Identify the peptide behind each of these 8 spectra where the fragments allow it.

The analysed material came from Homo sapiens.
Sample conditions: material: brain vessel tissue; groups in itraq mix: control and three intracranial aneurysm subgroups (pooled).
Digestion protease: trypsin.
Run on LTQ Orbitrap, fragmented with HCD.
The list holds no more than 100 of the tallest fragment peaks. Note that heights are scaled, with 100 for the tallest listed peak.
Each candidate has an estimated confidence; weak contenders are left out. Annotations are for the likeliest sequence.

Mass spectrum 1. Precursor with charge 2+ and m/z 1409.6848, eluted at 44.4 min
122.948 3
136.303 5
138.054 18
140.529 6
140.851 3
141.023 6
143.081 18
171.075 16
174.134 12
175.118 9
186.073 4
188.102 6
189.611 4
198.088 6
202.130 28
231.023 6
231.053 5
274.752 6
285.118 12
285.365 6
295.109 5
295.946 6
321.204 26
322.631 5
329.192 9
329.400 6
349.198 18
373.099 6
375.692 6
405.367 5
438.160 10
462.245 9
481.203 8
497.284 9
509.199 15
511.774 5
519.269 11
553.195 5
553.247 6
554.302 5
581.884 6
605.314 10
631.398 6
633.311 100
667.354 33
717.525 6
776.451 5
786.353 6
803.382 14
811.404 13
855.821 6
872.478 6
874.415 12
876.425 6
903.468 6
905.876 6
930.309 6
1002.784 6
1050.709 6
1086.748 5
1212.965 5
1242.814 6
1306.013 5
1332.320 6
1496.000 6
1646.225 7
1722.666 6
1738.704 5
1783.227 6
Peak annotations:
175.118: y1 +R
329.192: y3 +GP
497.284: y5 +PA
554.302: y6 +G
667.354: y7 +P[Oxidation]
811.404: y9 +GS
202.130: b1 +[iTRAQ4plex]-G
349.198: b2 +F
462.245: b3 +P[Oxidation]
519.269: b4 +G
633.311: b5 +N
803.382: b7 +P[Oxidation]G
874.415: b8 +A
786.353: b7-NH3
174.134: a1
321.204: a2
605.314: a5
143.081: internal P[Oxidation]G-CO
171.075: internal P[Oxidation]G
285.118: internal P[Oxidation]GN
Assignment: [iTRAQ4plex]-GFP[Oxidation]GNP[Oxidation]GAP[Oxidation]GSPGPAGQQGAIGSP[Oxidation]GPAGPR [0.20]; [iTRAQ4plex]-GFP[Oxidation]GNP[Oxidation]GAPGSP[Oxidation]GPAGQQGAIGSP[Oxidation]GPAGPR [0.20]; none of these [0.60]
The fragments leave the site open.

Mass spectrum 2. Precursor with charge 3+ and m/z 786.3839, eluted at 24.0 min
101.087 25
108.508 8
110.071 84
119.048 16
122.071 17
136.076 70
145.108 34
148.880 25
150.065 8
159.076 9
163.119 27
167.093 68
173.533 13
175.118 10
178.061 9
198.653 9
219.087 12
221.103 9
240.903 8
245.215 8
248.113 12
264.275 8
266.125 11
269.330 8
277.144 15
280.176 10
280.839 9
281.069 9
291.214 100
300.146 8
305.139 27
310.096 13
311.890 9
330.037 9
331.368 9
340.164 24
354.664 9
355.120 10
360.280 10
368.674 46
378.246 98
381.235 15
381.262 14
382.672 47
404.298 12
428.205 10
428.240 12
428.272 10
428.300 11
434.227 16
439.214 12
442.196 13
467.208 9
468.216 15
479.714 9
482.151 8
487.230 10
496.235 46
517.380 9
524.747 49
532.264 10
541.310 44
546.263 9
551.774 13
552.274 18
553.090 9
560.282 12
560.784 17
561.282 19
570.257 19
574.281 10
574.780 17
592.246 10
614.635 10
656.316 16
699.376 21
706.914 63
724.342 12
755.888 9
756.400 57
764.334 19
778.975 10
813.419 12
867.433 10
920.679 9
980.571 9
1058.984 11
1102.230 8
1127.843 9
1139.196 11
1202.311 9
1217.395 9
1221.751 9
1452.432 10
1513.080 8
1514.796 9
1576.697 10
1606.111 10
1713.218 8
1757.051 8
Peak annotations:
291.214: y1 +K[iTRAQ4plex]
378.246: y2 +S
541.310: y3 +Y
699.376: y5 +GT
756.400: y6 +G
305.139: b1 +[iTRAQ4plex]-C[Carbamidomethyl]
442.196: b2 +H
570.257: b4 +AG
764.334: b5 +H[Carbamidomethyl]
382.672: b5++
439.214: b6++ +L
496.235: b7++ +N
524.747: b8++ +G
574.281: b9++ +V
867.433: y7-NH3
248.113: b3-H2O++
487.230: b7-H2O++
277.144: a1
159.076: internal GT
266.125: internal HAG
110.071: H immonium
136.076: Y immonium
145.108: tag ion
Assignment: [iTRAQ4plex]-C[Carbamidomethyl]HAGH[Carbamidomethyl]LNGVYYQGGTYSK[iTRAQ4plex] [0.70]; none of these [0.30]

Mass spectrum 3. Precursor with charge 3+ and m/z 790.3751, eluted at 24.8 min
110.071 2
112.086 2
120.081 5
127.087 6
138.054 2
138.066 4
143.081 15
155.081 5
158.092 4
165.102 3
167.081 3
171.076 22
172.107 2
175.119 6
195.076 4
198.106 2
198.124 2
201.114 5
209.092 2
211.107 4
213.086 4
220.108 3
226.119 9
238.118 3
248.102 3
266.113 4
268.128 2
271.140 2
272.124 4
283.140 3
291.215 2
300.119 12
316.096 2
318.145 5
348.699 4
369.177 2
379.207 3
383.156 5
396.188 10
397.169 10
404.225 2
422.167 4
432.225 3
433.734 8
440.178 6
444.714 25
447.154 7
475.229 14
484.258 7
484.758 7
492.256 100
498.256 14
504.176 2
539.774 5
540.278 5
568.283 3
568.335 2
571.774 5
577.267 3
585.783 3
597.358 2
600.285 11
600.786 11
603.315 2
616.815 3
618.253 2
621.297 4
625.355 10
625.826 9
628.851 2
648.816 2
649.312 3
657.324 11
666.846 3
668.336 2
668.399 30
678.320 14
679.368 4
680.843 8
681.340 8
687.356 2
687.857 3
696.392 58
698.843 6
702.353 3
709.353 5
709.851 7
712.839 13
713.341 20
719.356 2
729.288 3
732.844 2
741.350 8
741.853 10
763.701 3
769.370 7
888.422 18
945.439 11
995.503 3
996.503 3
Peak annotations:
175.119: y1 +R
379.207: y3 +GF
492.256: y4 +P[Oxidation]
621.297: y5 +E
678.320: y6 +G
396.188: y7++ +P[Oxidation]
888.422: y8 +P
444.714: y8++
945.439: y9 +G
585.783: y11++ +PQ
568.335: b4
625.355: b5 +G
696.392: b6 +A
348.699: b6++
433.734: b8++ +P[Oxidation]G
995.503: b9 +E
498.256: b9++
571.774: b10++ +M[Oxidation]
600.285: b11++ +G
648.816: b12++ +P
712.839: b13++ +Q
741.350: b14++ +G
158.092: y1-NH3
475.229: y4-NH3
238.118: y4-NH3++
577.267: y11-NH3++
679.368: b6-NH3
732.844: b14-NH3++
597.358: a5
668.399: a6
127.087: internal GP-CO
143.081: internal P[Oxidation]G-CO
155.081: internal GP
171.076: internal P[Oxidation]G
198.124: internal PQ-CO
211.107: internal PP[Oxidation]
226.119: internal PQ
268.128: internal GPP[Oxidation]
283.140: internal GPQ
300.119: internal P[Oxidation]GE
318.145: internal P[Oxidation]GF
397.169: internal PP[Oxidation]GE
447.154: internal P[Oxidation]GEM[Oxidation]
504.176: internal P[Oxidation]GEM[Oxidation]G
112.086: R-NH3 immonium
120.081: F immonium
600.786: b11++ 13C
649.312: b12++ 13C
713.341: b13++ 13C
741.853: b14++ 13C
996.503: b9 13C
Assignment: [iTRAQ4plex]-RGPP[Oxidation]GAP[Oxidation]GEM[Oxidation]GPQGPP[Oxidation]GEP[Oxidation]GFR [0.65]; none of these [0.35]

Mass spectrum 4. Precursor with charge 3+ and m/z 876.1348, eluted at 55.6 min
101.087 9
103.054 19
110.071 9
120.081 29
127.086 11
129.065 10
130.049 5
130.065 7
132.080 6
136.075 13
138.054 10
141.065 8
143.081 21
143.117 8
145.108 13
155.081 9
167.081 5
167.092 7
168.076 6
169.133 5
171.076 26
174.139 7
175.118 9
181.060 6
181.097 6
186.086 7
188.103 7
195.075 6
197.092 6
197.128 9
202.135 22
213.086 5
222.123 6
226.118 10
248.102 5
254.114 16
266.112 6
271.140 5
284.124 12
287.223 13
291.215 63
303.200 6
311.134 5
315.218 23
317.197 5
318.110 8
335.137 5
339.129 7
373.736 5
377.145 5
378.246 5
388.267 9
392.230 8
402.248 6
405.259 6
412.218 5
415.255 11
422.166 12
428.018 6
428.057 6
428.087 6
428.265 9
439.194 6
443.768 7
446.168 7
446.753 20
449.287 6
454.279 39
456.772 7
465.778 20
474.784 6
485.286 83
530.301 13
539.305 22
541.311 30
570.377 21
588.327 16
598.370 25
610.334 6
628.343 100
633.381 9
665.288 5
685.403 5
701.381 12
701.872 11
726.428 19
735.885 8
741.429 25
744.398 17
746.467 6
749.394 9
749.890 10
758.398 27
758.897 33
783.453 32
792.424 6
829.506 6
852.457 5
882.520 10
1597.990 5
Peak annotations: none
Assignment: no reliable match

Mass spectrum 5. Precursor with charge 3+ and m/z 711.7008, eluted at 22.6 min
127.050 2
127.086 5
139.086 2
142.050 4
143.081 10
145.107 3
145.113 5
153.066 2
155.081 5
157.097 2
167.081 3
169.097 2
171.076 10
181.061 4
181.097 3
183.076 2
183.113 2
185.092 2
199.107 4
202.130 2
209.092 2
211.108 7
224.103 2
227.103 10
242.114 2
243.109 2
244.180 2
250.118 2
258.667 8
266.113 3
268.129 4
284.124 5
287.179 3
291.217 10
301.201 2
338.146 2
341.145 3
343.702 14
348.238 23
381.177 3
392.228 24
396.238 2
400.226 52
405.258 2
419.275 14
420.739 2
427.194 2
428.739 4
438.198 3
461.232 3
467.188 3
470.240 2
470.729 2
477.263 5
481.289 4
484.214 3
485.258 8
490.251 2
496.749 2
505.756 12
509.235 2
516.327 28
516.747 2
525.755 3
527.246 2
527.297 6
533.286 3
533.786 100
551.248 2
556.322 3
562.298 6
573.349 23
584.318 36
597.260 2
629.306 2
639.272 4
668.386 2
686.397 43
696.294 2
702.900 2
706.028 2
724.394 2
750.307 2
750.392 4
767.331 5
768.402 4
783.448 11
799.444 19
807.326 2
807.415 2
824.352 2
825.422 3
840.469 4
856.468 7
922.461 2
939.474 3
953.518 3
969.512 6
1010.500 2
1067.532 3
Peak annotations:
291.217: y1 +K[iTRAQ4plex]
348.238: y2 +G
419.275: y3 +A
516.327: y4 +P
258.667: y4++
573.349: y5 +G
287.179: y5++
686.397: y6 +P[Oxidation]
343.702: y6++
799.444: y7 +P[Oxidation]
400.226: y7++
856.468: y8 +G
428.739: y8++
969.512: y9 +P[Oxidation]
485.258: y9++
533.786: y10++ +P
562.298: y11++ +G
244.180: b1 +[iTRAQ4plex]-V
301.201: b2 +G
527.297: b4 +P[Oxidation]P[Oxidation]
584.318: b5 +G
768.402: b7 +PS
825.422: b8 +G
939.474: b9 +N
1010.500: b10 +A
1067.532: b11 +G
556.322: y5-NH3
396.238: b3-H2O
750.392: b7-H2O
807.415: b8-H2O
706.028: parent-NH3+++
127.086: internal GP-CO
143.081: internal GP[Oxidation]-CO
155.081: internal GP
157.097: internal PS-CO
167.081: internal PS-H2O
169.097: internal PA
171.076: internal GP[Oxidation]
183.113: internal PP[Oxidation]-CO
185.092: internal PS
199.107: internal P[Oxidation]P[Oxidation]-CO
211.108: internal PP[Oxidation]
224.103: internal GPS-H2O
227.103: internal P[Oxidation]P[Oxidation]
242.114: internal GPS
243.109: internal GNA
268.129: internal P[Oxidation]GP
284.124: internal GP[Oxidation]P[Oxidation]
341.145: internal GP[Oxidation]P[Oxidation]G
381.177: internal P[Oxidation]P[Oxidation]GP
427.194: internal PSGNA
484.214: internal PSGNAG
509.235: internal P[Oxidation]P[Oxidation]GPAG
551.248: internal PP[Oxidation]GP[Oxidation]P[Oxidation]G
Assignment: [iTRAQ4plex]-VGP[Oxidation]P[Oxidation]GPSGNAGPP[Oxidation]GP[Oxidation]P[Oxidation]GPAGK[iTRAQ4plex] [0.55]; [iTRAQ4plex]-VGP[Oxidation]P[Oxidation]GPSGNAGP[Oxidation]P[Oxidation]GPP[Oxidation]GPAGK[iTRAQ4plex] [0.20]; none of these [0.25]
The fragments leave the site open.

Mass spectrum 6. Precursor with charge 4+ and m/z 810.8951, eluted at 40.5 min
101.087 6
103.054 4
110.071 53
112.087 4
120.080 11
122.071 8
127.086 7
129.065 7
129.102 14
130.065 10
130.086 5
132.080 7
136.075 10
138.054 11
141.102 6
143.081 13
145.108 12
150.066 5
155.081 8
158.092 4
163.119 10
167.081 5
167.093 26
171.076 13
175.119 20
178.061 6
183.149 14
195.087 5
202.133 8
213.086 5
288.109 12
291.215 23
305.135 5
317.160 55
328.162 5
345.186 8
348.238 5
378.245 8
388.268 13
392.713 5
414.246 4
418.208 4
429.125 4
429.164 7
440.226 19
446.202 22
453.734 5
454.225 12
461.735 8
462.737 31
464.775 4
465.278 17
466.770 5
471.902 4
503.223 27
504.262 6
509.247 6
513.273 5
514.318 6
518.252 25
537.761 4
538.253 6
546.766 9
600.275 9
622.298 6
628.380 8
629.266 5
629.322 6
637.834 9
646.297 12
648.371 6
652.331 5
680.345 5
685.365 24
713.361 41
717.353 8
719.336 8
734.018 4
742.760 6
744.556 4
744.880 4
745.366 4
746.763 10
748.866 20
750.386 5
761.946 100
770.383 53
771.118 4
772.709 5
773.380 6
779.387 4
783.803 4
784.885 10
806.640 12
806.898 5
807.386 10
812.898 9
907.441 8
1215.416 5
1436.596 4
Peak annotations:
175.119: y1 +R
345.186: y3 +P[Oxidation]G
646.297: y6 +P[Oxidation]GM
748.866: y15++
812.898: y17++ +GA
202.133: b1 +[iTRAQ4plex]-G
317.160: b2 +D
446.202: b3 +E
503.223: b4 +G
600.275: b5 +P
713.361: b6 +I
770.383: b7 +G
907.441: b8 +H
454.225: b8++
518.252: b9++ +Q
546.766: b10++ +G
680.345: b13++ +PIG
158.092: y1-NH3
328.162: y3-NH3
629.266: y6-NH3
509.247: b9-H2O++
537.761: b10-H2O++
538.253: b10-NH3++
418.208: a3
685.365: a6
806.640: parent-NH3++++
110.071: H immonium
112.087: R-NH3 immonium
145.108: tag ion
806.898: parent-NH3++++ 13C
Assignment: [iTRAQ4plex]-GDEGPIGHQGPIGQEGAP[Oxidation]GRPGSP[Oxidation]GLP[Oxidation]GMP[Oxidation]GR [0.25]; [iTRAQ4plex]-GDEGPIGHQGPIGQEGAPGRP[Oxidation]GSP[Oxidation]GLP[Oxidation]GMP[Oxidation]GR [0.25]; [iTRAQ4plex]-GDEGPIGHQGPIGQEGAP[Oxidation]GRP[Oxidation]GSPGLP[Oxidation]GMP[Oxidation]GR [0.20]; none of these [0.30]
The fragments leave the site open.

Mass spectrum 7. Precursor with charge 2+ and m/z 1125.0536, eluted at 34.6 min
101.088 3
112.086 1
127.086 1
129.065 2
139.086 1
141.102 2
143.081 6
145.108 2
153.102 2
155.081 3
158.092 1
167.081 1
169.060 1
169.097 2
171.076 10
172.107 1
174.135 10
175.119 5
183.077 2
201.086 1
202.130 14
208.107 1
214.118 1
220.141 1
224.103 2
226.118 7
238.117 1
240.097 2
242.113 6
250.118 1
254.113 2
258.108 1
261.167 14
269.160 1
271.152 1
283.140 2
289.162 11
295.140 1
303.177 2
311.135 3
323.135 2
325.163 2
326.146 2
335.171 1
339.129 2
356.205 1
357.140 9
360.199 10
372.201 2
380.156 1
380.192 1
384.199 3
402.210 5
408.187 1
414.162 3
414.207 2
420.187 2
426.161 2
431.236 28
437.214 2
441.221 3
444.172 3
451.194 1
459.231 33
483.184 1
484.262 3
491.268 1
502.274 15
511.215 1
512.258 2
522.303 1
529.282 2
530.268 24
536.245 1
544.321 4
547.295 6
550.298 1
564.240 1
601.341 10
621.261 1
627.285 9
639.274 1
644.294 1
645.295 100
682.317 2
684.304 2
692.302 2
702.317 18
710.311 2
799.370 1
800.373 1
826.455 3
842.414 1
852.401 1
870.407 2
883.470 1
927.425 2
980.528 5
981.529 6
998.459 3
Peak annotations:
175.119: y1 +R
303.177: y2 +Q
360.199: y3 +G
431.236: y4 +A
544.321: y5 +I
601.341: y6 +G
826.455: y8 +PQ
883.470: y9 +G
980.528: y10 +P
202.130: b1 +[iTRAQ4plex]-G
289.162: b2 +S
402.210: b3 +P[Oxidation]
459.231: b4 +G
530.268: b5 +A
645.295: b6 +D
702.317: b7 +G
799.370: b8 +P
870.407: b9 +A
927.425: b10 +G
998.459: b11 +A
158.092: y1-NH3
414.207: y4-NH3
271.152: b2-H2O
384.199: b3-H2O
441.221: b4-H2O
512.258: b5-H2O
627.285: b6-H2O
684.304: b7-H2O
852.401: b9-H2O
174.135: a1
261.167: a2
502.274: a5
842.414: a9
127.086: internal GP-CO
129.065: internal GA
141.102: internal PA-CO
143.081: internal P[Oxidation]G-CO
155.081: internal GP
169.097: internal PA
171.076: internal P[Oxidation]G
183.077: internal SP[Oxidation]-H2O
201.086: internal SP[Oxidation]
226.118: internal PQ
240.097: internal SP[Oxidation]G-H2O
242.113: internal P[Oxidation]GA
258.108: internal SP[Oxidation]G
283.140: internal GPQ
357.140: internal P[Oxidation]GAD
380.192: internal PGPQ
414.162: internal P[Oxidation]GADG
437.214: internal PGPQG
511.215: internal P[Oxidation]GADGP
550.298: internal PGPQGI
112.086: R-NH3 immonium
145.108: tag ion
981.529: y10 13C
Assignment: [iTRAQ4plex]-GSP[Oxidation]GADGPAGAP[Oxidation]GTPGPQGIAGQR [0.75]; none of these [0.25]

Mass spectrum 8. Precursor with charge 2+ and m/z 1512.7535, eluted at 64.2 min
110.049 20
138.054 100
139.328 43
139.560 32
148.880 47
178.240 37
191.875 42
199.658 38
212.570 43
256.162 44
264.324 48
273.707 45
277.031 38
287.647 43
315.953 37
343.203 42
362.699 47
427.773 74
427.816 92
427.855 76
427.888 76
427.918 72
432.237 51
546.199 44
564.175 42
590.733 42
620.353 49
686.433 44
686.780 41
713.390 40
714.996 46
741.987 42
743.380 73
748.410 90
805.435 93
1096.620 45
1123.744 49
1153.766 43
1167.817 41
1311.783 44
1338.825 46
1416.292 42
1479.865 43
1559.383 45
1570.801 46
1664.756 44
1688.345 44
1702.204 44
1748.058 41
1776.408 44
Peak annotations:
743.380: y7
620.353: b5
748.410: b6 +Q
805.435: b7 +G
432.237: b3-H2O
Assignment: [iTRAQ4plex]-GFTGLQGLP[Oxidation]GPP[Oxidation]GP[Oxidation]NGEQGSAGIP[Oxidation]GPFGPR [0.15]; [iTRAQ4plex]-GFTGLQGLP[Oxidation]GP[Oxidation]P[Oxidation]GPNGEQGSAGIP[Oxidation]GPFGPR [0.15]; none of these [0.70]
The fragments leave the site open.